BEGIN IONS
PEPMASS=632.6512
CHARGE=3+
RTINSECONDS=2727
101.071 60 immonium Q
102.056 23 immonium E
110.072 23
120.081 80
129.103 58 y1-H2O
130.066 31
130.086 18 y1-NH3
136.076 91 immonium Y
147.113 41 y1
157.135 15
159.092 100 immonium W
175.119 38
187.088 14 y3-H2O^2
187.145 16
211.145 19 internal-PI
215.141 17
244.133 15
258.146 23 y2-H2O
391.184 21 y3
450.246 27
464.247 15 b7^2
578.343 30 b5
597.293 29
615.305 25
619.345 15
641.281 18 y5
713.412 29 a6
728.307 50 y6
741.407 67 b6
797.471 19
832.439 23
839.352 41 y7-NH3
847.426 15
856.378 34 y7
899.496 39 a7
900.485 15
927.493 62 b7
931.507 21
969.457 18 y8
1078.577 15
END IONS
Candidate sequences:
* PNRPIYWIQSSYDEK [0.99]
Mods: none | Molecular formula: C87H126N22O26 | Explained intensity: 67% | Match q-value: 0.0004 | Protein: Flavohemoprotein (YHB1, P39676) | Position in protein: 299-313 | Residues whose order the peaks leave open: P1-I5, S11-Y12, D13-E14

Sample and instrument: Species of origin: Saccharomyces cerevisiae. The sample: material: mitochondria; genotype: fmp40 deletion; method: Orbitrap Exploris 480, DDA positive mode. The digest was prepared with trypsin. Spectra were acquired by HCD fragmentation.